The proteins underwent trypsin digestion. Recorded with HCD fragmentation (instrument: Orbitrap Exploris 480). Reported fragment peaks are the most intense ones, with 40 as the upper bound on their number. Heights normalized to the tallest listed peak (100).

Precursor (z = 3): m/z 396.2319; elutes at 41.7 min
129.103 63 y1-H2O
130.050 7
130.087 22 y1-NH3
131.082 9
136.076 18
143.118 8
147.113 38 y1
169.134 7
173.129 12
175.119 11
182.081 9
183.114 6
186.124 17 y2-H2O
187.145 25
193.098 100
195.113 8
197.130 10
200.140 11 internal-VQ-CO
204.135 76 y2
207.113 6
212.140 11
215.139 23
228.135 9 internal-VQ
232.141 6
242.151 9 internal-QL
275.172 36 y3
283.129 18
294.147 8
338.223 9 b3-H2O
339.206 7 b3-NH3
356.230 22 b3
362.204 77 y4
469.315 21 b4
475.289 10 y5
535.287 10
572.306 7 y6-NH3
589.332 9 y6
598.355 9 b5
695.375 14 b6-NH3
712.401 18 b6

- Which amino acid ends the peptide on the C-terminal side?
  Lysine, symbol K.

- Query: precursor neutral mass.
  1185.674 Da, from (m/z − 1.00728) × 3.

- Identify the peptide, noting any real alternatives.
  KVQLENISAGK
Confidence: secure

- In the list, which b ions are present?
  b3, b4, b5 and b6.

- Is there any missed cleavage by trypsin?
  Missed after K1; count 1.